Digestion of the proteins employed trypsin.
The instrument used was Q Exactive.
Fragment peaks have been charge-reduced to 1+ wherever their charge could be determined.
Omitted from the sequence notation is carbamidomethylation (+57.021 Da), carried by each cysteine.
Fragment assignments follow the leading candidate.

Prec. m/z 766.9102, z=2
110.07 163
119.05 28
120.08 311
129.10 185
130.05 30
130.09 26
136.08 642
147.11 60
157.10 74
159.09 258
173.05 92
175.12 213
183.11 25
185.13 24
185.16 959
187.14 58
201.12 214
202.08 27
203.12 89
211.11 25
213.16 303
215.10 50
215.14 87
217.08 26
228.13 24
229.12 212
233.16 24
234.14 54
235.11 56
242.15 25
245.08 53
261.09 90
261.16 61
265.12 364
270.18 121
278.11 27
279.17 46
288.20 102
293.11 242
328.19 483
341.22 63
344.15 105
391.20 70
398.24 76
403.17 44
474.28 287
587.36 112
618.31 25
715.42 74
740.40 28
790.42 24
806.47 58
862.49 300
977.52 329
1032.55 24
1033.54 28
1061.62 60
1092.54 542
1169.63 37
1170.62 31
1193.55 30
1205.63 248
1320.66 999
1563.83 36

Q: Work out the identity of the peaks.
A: 175.12: y1 | 288.20: y2 | 474.28: y3 | 587.36: y4 | 715.42: y5 | 862.49: y6 | 977.52: y7 | 1092.54: y8 | 1205.63: y9 | 1320.66: y10 | 213.16: b2 | 328.19: b3 | 185.16: a2 | 201.12: int ID-CO | 229.12: int ID | 242.15: int QI | 344.15: int DLD | 120.08: F immonium | 159.09: W immonium

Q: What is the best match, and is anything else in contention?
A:
- VIDLDDFQIWLR	0.99